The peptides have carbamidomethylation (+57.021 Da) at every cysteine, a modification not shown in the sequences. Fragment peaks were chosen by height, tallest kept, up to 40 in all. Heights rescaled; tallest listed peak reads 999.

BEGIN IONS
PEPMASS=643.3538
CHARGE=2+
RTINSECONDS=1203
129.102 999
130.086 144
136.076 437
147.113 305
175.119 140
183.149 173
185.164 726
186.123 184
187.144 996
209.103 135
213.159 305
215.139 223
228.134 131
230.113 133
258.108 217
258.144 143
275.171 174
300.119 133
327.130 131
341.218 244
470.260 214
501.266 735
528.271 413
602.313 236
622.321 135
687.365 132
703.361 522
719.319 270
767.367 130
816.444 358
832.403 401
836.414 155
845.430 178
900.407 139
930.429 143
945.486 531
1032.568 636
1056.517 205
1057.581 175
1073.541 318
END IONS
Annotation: 147.113 [y1 +K], 275.171 [y2 +Q], 501.266 [y4 +PE], 602.313 [y5 +T], 703.361 [y6 +T], 816.444 [y7 +I], 945.486 [y8 +E], 1073.541 [y9 +Q], 213.159 [b2 +LV], 341.218 [b3 +Q], 470.260 [b4 +E], 129.102 [y1-18], 130.086 [y1-17], 258.144 [y2-17], 1056.517 [y9-17], 528.271 [y9-18^2], 185.164 [a2], 187.144 [internal IT-28], 215.139 [internal IT], 228.134 [internal VQ], 230.113 [internal QE-28], 258.108 [internal QE]
Sequences that fit:
1. LVQEITTPEQK (0.99)
Modifications: none
Elemental formula: C56H96N14O20
Calculated monoisotopic mass: 1284.6925 Da
Precursor error: +0.4 ppm
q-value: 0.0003
Neutral mass: 1284.693 Da

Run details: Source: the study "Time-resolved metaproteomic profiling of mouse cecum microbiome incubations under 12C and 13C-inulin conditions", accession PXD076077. The proteins had been digested by trypsin. Instrument: Orbitrap Fusion, HCD.